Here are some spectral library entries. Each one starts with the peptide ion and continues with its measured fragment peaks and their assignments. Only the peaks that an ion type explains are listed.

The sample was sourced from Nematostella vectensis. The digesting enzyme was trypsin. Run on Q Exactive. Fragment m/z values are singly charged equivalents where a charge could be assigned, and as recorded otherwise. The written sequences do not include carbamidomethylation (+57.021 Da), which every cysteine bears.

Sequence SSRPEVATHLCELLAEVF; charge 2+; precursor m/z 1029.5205
Ion at 201.087, int. 1 (int(AE))
Ion at 201.123, int. 3 (int(EV-CO))
Ion at 229.118, int. 2 (int(EV))
Ion at 290.079, int. 1 (int(CE))
Ion at 300.155, int. 1 (int(EVA))
Ion at 331.173, int. 1 (b3)
Ion at 403.163, int. 2 (int(LCE))
Ion at 516.246, int. 2 (int(LCEL))
Ion at 557.264, int. 1 (b5)
Ion at 656.336, int. 3 (b6)
Ion at 675.321, int. 1 (b12-H2O(2+))
Ion at 810.409, int. 2 (b8-H2O)
Ion at 824.409, int. 1 (b15-NH3(2+))
Ion at 828.421, int. 5 (b8)
Ion at 888.432, int. 4 (b16-H2O(2+))
Ion at 933.487, int. 2 (y16-H2O(2+))
Ion at 965.472, int. 14 (b9)
Ion at 1050.573, int. 1 (a10)
Ion at 1078.559, int. 18 (b10)
Ion at 1238.596, int. 12 (b11)
Ion at 1339.641, int. 10 (a12)
Ion at 1367.635, int. 71 (b12)
Ion at 1452.729, int. 23 (a13)
Ion at 1462.708, int. 3 (b13-H2O)
Ion at 1480.718, int. 100 (b13)
Ion at 1565.805, int. 9 (a14)
Ion at 1593.803, int. 75 (b14)
Ion at 1664.839, int. 59 (b15)
Ion at 1793.881, int. 98 (b16)
Ion at 1892.950, int. 32 (b17)
Est. probability: 99%

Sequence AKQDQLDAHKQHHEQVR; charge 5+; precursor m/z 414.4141
Ion at 175.119, int. 11 (y1)
Ion at 403.209, int. 13 (y6(2+))
Ion at 531.286, int. 72 (y4)
Ion at 599.812, int. 7 (y9(2+))
Ion at 635.331, int. 8 (y10(2+))
Ion at 668.347, int. 92 (y5)
Ion at 805.404, int. 11 (y6)
Ion at 1198.619, int. 43 (y9)
Ion at 1269.653, int. 75 (y10)
Ion at 1384.681, int. 100 (y11)
Ion at 1497.765, int. 35 (y12)
Ion at 1608.800, int. 29 (y13-NH3)
Est. probability: 99%